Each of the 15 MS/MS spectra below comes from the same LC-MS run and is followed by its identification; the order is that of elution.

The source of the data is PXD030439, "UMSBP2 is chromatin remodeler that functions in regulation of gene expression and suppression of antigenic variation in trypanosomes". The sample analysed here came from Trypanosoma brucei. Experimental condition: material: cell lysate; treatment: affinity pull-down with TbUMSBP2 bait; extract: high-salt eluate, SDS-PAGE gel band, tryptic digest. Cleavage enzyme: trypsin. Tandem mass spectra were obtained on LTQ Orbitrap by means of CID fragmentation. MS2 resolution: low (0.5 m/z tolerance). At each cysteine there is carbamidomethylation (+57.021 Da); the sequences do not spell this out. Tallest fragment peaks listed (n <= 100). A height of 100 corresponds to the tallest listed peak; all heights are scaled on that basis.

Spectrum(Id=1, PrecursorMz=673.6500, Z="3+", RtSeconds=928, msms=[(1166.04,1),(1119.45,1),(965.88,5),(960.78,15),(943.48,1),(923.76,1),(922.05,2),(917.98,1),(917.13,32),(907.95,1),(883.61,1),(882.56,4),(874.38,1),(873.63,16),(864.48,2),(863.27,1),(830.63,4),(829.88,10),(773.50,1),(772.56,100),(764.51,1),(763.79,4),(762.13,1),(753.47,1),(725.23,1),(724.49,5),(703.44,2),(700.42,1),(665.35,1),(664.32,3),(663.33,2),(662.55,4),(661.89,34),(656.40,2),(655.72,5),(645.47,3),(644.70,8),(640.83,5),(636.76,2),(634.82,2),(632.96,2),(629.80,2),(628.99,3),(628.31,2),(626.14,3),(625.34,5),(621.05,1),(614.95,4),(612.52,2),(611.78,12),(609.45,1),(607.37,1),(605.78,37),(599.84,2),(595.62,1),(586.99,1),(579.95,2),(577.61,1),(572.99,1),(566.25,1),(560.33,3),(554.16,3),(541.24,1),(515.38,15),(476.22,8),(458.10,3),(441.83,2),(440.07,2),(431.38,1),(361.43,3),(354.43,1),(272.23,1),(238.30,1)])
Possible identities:
* VSSSDPSAGPHDGGAGAAHSVR - confident
Cleavages seen: 6 of 21
Fragment matches:
ion	m/z
y_17++	772.56
y_20-H2O+++	605.78
b_15++	661.89
y_20++	917.13
b_20++ or y_19++	873.63
y_21++	960.78
y_17+++	515.38
y_20+++	611.78
y_18++ or b_19++	829.88
y_14++	644.70
b_5+	476.22
y_21+++	640.83
y_10+	882.56
b_12-H2O++	560.33
a_8+	703.44
y_10++	441.83
y_10+ iso1	883.61

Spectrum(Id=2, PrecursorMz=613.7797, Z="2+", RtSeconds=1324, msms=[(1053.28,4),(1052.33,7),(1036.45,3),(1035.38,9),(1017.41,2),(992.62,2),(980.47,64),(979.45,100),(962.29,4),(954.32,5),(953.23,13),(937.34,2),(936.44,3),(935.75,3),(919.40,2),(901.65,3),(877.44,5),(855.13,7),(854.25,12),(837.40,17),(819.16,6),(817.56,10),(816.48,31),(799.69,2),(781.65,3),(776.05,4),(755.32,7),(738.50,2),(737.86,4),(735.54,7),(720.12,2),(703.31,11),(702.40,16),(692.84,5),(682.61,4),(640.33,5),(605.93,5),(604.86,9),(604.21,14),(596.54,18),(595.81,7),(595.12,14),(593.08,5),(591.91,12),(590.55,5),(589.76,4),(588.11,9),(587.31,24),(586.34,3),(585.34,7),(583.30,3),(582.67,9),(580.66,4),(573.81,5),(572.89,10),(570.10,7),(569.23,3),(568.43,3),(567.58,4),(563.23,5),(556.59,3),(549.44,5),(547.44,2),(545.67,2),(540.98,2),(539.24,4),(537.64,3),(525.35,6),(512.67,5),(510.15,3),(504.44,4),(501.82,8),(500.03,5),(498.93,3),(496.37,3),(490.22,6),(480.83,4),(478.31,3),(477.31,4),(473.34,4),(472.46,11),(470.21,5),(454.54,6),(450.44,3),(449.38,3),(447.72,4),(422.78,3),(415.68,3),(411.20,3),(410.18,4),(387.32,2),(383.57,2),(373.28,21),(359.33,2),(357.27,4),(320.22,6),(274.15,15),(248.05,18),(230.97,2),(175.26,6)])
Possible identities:
* SCYNDDVVVR - confident
Cleavages seen: 8 of 9
Fragment matches:
ion	m/z
y_8+	979.45
y_8+ iso1	980.47
y_7+	816.48
y_5+	587.31
y_3+	373.28
b_2+	248.05
y_6+	702.40
y_2+	274.15
b_8+	953.23
b_7+	854.25
y_4+	472.46
y_7+ iso1	817.56
b_9-NH3+	1035.38
precursor-H2O++	604.86
y_5+ iso1	588.11
b_7+ iso1	855.13
b_9+	1052.33
b_8+ iso1	954.32
b_9+ iso1	1053.28
y_4+ iso1	473.34
b_9-NH3+ iso1	1036.45

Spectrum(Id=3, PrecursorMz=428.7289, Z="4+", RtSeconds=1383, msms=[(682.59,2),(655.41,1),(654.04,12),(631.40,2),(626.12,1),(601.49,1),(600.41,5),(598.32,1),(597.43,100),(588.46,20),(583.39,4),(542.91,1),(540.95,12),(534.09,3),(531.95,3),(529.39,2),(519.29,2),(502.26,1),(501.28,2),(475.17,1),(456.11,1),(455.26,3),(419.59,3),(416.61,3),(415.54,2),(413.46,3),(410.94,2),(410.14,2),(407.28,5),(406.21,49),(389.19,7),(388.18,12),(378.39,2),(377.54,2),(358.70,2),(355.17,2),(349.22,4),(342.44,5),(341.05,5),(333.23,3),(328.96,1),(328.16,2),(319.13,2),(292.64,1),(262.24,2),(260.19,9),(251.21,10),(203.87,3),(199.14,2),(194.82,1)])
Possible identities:
* VTNIHHYGGTILGSSR - probable
Cleavages seen: 5 of 15
Fragment matches:
ion	m/z
b_11++	597.43
y_4+	406.21
b_11-H2O++	588.46
b_12++	654.04
y_4-H2O+	388.18
b_10++	540.95
y_5++	260.19
y_4+ iso1	407.28
y_3+	349.22
y_4++	203.87
y_5-H2O+	501.28
y_2+	262.24

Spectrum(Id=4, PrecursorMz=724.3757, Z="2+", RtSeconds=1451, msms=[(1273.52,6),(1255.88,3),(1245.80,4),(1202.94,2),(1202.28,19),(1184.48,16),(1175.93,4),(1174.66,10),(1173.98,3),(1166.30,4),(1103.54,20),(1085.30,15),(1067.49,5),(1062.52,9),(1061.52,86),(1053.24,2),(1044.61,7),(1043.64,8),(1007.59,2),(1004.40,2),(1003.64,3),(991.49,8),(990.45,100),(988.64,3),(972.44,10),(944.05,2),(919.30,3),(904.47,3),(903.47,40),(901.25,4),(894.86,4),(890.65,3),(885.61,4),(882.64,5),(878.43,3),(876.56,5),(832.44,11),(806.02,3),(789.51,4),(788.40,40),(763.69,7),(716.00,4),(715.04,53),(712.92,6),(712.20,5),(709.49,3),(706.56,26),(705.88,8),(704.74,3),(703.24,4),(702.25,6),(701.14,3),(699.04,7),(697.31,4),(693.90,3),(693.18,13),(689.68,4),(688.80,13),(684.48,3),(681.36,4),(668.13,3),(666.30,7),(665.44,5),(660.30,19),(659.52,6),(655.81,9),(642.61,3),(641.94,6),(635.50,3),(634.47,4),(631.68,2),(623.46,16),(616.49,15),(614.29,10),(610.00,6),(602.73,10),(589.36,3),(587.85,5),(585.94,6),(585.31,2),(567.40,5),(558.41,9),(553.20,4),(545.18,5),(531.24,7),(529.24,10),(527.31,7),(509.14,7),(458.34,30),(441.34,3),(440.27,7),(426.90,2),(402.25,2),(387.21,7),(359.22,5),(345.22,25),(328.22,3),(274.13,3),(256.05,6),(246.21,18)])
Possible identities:
* TTAIASDGDSALVAR - confident
Cleavages seen: 11 of 14
Fragment matches:
ion	m/z
y_10+	990.45
y_11+	1061.52
precursor-H2O++	715.04
y_8+	788.40
y_9+	903.47
y_4+	458.34
y_3+	345.22
b_12+	1103.54
b_7+	660.30
y_2+	246.21
y_13++	623.46
y_6+	616.49
b_9+	832.44
b_11-H2O+	972.44
y_5+	529.24
y_12+	1174.66
y_13-H2O++	614.29
y_11+ iso1	1062.52
y_10+ iso1	991.49
b_6-H2O+	527.31
b_4+	387.21
b_3-H2O+	256.05
a_4+	359.22
y_8+ iso1	789.51
b_3+	274.13
y_9+ iso1	904.47
y_3-NH3+	328.22

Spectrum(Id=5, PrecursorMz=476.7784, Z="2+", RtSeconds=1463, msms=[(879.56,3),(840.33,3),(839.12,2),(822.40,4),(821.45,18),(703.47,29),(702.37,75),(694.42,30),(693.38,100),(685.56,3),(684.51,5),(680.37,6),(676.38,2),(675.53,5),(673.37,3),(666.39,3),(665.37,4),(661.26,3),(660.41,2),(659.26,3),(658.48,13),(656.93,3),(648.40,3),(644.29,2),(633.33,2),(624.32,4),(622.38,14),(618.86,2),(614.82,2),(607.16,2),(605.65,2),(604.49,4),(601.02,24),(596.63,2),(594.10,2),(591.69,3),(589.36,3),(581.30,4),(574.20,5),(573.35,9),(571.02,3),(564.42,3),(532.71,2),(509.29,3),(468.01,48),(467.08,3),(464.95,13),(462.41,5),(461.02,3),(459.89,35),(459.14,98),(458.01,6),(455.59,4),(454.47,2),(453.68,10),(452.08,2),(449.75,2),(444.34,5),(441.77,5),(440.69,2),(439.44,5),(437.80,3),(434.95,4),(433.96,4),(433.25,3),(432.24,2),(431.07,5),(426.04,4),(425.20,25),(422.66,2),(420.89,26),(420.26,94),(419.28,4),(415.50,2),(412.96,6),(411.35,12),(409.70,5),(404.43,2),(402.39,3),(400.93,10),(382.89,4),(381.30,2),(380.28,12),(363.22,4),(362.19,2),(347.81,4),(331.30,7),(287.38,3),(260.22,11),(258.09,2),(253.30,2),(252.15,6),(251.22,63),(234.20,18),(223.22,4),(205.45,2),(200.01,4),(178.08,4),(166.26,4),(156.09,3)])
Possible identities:
* LHEELAKL - confident
Cleavages seen: 7 of 7
Fragment matches:
ion	m/z
b_6+	693.38
y_7++	420.26
y_6+	702.37
b_2+	251.22
precursor-H2O++	468.01
b_6+ iso1	694.42
y_6+ iso1	703.47
b_2-NH3+	234.20
b_7+	821.45
b_5+	622.38
b_3+	380.28
b_7++ or y_7-H2O++	411.35
y_2+	260.22
y_5+	573.35
y_3+	331.30
y_4+	444.34
a_2+	223.22
b_4+	509.29
b_3+ iso1	381.30
b_3-H2O+	362.19

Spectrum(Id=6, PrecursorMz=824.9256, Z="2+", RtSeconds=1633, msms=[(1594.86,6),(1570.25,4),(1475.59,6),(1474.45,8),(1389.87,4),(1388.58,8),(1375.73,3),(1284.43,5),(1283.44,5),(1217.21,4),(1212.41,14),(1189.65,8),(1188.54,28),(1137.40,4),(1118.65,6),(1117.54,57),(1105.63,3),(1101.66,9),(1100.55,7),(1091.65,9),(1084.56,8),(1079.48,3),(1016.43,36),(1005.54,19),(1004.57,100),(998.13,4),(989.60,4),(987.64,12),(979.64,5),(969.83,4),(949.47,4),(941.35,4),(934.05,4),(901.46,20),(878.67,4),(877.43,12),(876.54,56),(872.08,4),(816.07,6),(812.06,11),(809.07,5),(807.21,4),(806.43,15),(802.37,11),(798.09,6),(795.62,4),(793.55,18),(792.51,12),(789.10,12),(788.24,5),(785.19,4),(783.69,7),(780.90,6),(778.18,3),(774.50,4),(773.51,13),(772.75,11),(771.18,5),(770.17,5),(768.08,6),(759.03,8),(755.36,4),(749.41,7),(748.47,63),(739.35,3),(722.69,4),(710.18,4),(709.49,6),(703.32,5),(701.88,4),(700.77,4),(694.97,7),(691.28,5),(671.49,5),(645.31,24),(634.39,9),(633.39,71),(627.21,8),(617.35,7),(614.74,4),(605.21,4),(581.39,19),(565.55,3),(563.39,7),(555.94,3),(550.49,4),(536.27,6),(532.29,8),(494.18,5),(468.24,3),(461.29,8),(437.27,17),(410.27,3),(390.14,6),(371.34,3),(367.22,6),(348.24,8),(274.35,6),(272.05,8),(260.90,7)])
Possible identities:
* LM(ox)EAAIQQDPVYVR - confident
Cleavages seen: 11 of 13
Fragment matches:
ion	m/z
y_8+	1004.57
y_5+	633.39
y_6+	748.47
y_9+	1117.54
y_7+	876.54
b_9+	1016.43
y_10+	1188.54
b_6+	645.31
b_8+	901.46
y_8+ iso1	1005.54
y_3+	437.27
b_11+	1212.41
b_7+	773.51
y_7+ iso1	877.43
y_8-NH3+	987.64
y_5+ iso1	634.39
y_12+	1388.58
y_10+ iso1	1189.65
b_6-H2O+	627.21
b_5+	532.29
b_4+	461.29
y_9-NH3+	1100.55
a_6+	617.35
y_6+ iso1	749.41
y_9+ iso1	1118.65
b_3+	390.14
y_4+	536.27
y_2+	274.35
b_7-H2O+	755.36
b_7+ iso1	774.50
b_12+	1375.73

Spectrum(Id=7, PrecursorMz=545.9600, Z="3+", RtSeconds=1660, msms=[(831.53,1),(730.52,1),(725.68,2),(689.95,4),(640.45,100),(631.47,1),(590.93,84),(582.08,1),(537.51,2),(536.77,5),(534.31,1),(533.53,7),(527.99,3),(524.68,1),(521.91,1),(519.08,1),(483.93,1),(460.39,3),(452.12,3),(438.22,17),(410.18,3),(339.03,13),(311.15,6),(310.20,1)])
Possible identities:
* EGAVVDSSTSAFKIPK - probable
Cleavages seen: 3 of 15
Fragment matches:
ion	m/z
y_12++ or b_13++	640.45
y_11++	590.93
b_5-H2O+	438.22
b_4-H2O+	339.03
y_10++	533.53
y_13++	689.95
y_13+++	460.39

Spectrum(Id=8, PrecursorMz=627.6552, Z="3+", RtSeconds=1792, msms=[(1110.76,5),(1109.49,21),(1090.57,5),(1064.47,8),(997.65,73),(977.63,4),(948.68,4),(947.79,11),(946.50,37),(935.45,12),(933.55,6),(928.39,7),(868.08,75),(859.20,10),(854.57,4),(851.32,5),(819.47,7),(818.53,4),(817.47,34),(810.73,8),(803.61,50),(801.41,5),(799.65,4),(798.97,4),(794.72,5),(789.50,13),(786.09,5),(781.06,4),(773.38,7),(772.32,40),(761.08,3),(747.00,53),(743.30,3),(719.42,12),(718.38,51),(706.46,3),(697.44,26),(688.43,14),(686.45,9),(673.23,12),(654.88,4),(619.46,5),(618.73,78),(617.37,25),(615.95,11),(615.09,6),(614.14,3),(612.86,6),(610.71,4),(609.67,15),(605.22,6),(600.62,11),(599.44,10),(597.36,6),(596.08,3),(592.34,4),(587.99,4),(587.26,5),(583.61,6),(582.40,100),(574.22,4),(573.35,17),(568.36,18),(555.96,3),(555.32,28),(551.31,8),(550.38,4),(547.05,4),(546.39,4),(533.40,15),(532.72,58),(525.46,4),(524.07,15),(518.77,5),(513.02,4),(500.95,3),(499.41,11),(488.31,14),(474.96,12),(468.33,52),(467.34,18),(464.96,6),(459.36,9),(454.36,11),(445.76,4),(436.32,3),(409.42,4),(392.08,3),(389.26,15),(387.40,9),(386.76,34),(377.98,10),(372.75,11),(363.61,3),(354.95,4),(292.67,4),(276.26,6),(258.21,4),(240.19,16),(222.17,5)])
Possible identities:
* M(ox)RPGTNVYEVTEVIEK - confident
Cleavages seen: 11 of 15
Fragment matches:
ion	m/z
b_10++	582.40
b_15++	868.08
b_9++	532.72
b_13++	747.00
b_8++	468.33
y_6+	718.38
b_14++	803.61
b_7+	772.32
y_8+	946.50
y_7+	817.47
b_7++	386.76
y_9++	555.32
b_12++	697.44
y_5+	617.37
y_9+	1109.49
y_3+	389.26
y_4+	488.31
b_12-H2O++	688.43
y_14++	789.50
b_6+	673.23
y_6+ iso1	719.42
b_8+	935.45
b_8-H2O++	459.36
b_9+	1064.47
b_7+ iso1	773.38
y_7+ iso1	818.53

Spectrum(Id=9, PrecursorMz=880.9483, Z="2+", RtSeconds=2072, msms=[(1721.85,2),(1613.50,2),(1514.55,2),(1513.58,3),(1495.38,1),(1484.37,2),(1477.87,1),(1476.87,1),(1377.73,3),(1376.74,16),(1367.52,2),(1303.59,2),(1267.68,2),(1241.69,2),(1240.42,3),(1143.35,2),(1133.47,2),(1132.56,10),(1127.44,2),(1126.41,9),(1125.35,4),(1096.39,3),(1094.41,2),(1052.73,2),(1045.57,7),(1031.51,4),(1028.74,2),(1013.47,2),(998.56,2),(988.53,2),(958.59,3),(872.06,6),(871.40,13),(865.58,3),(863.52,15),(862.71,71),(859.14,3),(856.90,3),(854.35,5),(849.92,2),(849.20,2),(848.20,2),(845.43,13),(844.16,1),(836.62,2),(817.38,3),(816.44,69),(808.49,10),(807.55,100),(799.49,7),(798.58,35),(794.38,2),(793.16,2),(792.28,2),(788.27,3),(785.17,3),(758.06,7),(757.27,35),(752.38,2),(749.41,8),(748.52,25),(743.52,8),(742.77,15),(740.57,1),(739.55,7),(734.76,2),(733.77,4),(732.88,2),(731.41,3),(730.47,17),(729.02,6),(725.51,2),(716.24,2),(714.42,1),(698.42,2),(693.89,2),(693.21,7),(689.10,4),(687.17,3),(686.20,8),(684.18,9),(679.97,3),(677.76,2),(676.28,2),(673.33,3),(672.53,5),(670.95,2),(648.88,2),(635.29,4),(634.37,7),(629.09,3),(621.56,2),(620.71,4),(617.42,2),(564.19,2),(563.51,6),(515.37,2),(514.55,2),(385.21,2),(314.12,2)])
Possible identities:
* APDTPFSSIDGSAAGLVR - probable
Cleavages seen: 8 of 17
Fragment matches:
ion	m/z
y_8+	730.47
y_14+	1376.74
y_9+	845.43
y_12+	1132.56
y_15++	739.55
y_11+	1045.57
precursor-H2O++	872.06
y_14++	689.10
b_10+	1031.51
y_10+	958.59
y_14+ iso1	1377.73
y_8+ iso1	731.41
y_5+	515.37
b_7-H2O+	698.42
y_12+ iso1	1133.47

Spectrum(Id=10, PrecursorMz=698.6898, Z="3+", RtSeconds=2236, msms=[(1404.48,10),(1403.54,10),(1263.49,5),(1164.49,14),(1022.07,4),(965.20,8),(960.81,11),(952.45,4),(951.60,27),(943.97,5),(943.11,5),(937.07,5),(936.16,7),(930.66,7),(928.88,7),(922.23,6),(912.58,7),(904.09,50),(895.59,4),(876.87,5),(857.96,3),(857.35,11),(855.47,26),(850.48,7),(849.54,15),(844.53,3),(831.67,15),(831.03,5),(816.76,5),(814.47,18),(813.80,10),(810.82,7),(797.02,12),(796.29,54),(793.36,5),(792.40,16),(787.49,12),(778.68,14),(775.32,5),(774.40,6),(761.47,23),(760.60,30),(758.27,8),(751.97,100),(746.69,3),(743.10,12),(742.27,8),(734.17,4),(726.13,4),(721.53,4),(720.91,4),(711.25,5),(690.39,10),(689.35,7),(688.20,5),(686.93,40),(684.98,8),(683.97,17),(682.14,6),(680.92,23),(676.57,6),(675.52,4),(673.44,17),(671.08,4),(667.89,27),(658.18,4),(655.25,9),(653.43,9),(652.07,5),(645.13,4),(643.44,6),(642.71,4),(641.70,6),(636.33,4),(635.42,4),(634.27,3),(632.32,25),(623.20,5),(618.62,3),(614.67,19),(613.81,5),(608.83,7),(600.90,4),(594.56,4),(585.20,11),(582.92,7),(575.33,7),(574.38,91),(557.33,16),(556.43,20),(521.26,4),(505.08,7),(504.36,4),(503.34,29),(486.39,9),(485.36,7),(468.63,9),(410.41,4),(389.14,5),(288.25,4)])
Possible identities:
* FSQSADGVGTDVVASVANTIR - confident
Cleavages seen: 11 of 20
Fragment matches:
ion	m/z
b_16-H2O++	751.97
y_5+	574.38
b_17++	796.29
b_19++	904.09
y_7+	760.60
y_4+	503.34
b_14++	667.89
b_20-H2O++	951.60
b_13++	632.32
y_5-H2O+	556.43
y_6+	673.44
b_8+	792.40
b_9+	849.54
y_16-H2O++	778.68
b_12+	1164.49
y_16++ or b_17-H2O++	787.49
b_20++	960.81
y_4-NH3+	486.39
y_4-H2O+	485.36
y_5+ iso1	575.33
b_12++	582.92
b_9+ iso1	850.48
y_9-H2O+	912.58
b_8-H2O+	774.40
y_13++	652.07
b_8+ iso1	793.36
y_2+	288.25
b_5+	521.26
y_4+ iso1	504.36

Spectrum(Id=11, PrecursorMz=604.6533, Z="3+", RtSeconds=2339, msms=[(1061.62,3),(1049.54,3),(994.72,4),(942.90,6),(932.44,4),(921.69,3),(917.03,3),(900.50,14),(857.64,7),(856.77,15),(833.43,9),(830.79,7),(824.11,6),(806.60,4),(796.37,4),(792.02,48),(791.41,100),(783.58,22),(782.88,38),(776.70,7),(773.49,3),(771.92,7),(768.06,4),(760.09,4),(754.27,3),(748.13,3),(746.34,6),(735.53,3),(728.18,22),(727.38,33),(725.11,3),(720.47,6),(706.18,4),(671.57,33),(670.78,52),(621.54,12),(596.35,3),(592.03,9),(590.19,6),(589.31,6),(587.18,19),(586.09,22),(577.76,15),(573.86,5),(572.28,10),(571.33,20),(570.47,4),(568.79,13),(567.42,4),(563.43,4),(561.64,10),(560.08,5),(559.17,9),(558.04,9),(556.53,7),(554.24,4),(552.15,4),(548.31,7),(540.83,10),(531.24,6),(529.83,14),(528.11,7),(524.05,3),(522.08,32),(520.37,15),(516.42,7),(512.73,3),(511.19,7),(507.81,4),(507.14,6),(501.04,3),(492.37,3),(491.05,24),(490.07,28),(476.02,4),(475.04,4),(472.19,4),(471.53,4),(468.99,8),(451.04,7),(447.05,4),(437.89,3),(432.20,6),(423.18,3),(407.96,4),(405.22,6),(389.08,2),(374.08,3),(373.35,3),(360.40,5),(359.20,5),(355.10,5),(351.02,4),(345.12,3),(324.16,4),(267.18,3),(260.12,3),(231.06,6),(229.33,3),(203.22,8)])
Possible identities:
* VMQLVSDFFGGKELNK - confident
Cleavages seen: 8 of 15
Fragment matches:
ion	m/z
y_14++	791.41
y_12++	670.78
y_13++	727.38
b_5+	571.33
y_10++	577.76
y_15++	856.77
y_9++	520.37
y_10-H2O++	568.79
y_11++	621.54
b_15++	833.43
b_2+	231.06
b_3+	359.20
b_4+	472.19
b_7+	773.49

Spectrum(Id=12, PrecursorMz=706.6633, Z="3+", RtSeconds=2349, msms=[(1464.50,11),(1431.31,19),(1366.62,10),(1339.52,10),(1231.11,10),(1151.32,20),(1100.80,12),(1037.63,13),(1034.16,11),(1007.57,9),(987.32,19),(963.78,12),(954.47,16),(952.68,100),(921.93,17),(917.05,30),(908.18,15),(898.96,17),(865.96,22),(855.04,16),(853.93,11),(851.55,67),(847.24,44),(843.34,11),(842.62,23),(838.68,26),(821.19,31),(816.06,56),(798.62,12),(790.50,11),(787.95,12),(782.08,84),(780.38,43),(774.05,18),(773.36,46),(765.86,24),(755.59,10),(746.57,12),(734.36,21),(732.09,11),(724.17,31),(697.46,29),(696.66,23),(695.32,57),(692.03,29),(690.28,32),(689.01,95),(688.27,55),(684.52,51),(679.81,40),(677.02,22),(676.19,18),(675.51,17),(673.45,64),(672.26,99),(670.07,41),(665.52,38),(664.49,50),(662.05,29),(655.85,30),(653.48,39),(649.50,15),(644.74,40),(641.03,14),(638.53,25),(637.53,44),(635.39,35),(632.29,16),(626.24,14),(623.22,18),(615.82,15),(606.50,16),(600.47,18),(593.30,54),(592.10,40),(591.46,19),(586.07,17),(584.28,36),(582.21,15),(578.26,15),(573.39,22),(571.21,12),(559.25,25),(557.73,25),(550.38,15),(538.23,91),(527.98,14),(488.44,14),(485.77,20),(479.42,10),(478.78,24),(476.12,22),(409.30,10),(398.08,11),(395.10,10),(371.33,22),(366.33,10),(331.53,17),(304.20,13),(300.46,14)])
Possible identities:
* DVAMAALTNQFTMSVESM(ox)R - confident
Cleavages seen: 13 of 18
Fragment matches:
ion	m/z
y_17++	952.68
b_7+	672.26
b_13-H2O++	689.01
y_4+	538.23
b_15-H2O++	782.08
y_15++	851.55
y_14++	816.06
b_8+	773.36
y_5+	637.53
y_13++	780.38
y_6+ or y_12++	724.17
y_16++	917.05
b_6+	559.25
y_8++	478.78
b_17++	898.96
b_12++	632.29
y_2-H2O+	304.20
y_3+	409.30

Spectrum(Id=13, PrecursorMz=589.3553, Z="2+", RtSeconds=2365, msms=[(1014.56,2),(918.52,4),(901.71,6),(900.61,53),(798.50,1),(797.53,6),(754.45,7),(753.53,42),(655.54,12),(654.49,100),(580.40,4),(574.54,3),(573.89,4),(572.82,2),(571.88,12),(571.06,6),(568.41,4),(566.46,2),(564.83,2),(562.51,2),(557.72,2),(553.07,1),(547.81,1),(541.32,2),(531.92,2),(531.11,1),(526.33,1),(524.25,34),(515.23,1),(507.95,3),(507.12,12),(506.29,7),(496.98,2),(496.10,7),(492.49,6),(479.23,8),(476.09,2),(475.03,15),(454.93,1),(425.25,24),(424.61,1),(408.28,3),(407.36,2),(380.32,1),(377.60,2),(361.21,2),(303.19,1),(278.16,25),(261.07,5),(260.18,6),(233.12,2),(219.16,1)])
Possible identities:
* YNFVPIAILK - confident
Cleavages seen: 4 of 9
Fragment matches:
ion	m/z
y_6+	654.49
y_8+	900.61
y_7+	753.53
b_4+	524.25
b_2+	278.16
b_3+	425.25
b_4-NH3+	507.12
y_6+ iso1	655.54
b_4-H2O+	506.29
y_7+ iso1	754.45
y_8+ iso1	901.71
precursor-H2O++	580.40
b_8+	918.52
b_3-NH3+	408.28

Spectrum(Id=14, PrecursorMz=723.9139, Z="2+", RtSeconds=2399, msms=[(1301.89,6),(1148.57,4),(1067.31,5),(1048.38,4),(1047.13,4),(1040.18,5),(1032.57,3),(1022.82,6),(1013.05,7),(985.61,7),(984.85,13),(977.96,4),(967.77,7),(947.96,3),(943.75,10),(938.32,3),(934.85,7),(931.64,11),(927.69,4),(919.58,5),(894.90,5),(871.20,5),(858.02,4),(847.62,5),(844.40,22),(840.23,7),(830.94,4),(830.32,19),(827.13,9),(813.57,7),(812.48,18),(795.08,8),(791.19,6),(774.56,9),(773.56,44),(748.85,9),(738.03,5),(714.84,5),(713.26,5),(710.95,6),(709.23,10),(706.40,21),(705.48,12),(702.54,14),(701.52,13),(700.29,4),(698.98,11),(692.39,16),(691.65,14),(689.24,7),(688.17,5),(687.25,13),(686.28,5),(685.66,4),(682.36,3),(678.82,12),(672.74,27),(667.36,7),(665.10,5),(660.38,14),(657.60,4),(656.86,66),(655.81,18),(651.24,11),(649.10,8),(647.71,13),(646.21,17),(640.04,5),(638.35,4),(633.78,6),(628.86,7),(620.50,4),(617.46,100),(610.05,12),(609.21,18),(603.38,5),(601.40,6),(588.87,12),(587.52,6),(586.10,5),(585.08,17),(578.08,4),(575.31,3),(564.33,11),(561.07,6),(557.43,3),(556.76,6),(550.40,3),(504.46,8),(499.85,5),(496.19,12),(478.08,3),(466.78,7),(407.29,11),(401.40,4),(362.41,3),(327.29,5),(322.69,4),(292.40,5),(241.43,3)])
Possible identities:
* SVLGFVAGVPITMR - probable
Cleavages seen: 6 of 13
Fragment matches:
ion	m/z
y_5+	617.46
y_7+	773.56
y_8+	844.40
b_9+	830.32
b_9-H2O+	812.48
y_3+	407.29
y_9+	943.75
y_7+ iso1	774.56
b_5+	504.46
b_9-H2O+ iso1	813.57
b_6+	603.38
b_10+	927.69
a_6+	575.31

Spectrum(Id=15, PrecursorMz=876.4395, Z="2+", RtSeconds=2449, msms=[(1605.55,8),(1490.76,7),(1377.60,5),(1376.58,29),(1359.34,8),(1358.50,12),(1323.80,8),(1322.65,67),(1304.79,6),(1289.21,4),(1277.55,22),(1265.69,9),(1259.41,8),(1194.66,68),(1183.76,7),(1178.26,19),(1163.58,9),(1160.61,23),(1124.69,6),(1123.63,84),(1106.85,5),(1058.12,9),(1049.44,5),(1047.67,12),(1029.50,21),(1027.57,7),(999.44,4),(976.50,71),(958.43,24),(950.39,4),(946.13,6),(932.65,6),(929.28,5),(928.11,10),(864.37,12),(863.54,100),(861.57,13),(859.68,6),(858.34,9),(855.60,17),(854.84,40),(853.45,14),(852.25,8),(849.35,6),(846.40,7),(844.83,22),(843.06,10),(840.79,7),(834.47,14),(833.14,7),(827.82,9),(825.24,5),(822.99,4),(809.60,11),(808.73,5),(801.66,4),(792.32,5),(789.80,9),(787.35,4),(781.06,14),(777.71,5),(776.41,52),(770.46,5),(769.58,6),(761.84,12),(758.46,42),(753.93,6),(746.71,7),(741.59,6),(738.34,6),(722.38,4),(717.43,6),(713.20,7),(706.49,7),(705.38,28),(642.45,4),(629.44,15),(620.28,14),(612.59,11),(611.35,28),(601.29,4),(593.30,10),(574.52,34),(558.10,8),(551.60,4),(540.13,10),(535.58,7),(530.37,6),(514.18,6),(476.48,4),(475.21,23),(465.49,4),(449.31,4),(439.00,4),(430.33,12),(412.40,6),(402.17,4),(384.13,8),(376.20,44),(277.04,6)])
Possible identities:
* DGSGIGAAFISAMVVNDK - confident
Cleavages seen: 11 of 17
Fragment matches:
ion	m/z
y_8+	863.54
y_10+	1123.63
y_9+	976.50
y_11+	1194.66
y_13+	1322.65
y_7+ or b_9+	776.41
y_3+	376.20
b_9-H2O+ or y_7-H2O+	758.46
y_5+	574.52
b_15+	1376.58
y_6+	705.38
b_8-H2O+	611.35
b_11-H2O+ or y_9-H2O+	958.43
y_4+	475.21
b_13-H2O+	1160.61
b_14+	1277.55
b_12-H2O+	1029.50
b_8+	629.44
b_5+	430.33
y_8+ iso1	864.37
b_12+	1047.67
b_7-H2O+	540.13
y_12+	1265.69
y_13+ iso1	1323.80
b_16+	1490.76
y_6+ iso1	706.49
y_8-NH3+	846.40
y_10+ iso1	1124.69
a_7+	530.37
b_15+ iso1	1377.60
a_5+	402.17
a_8+	601.29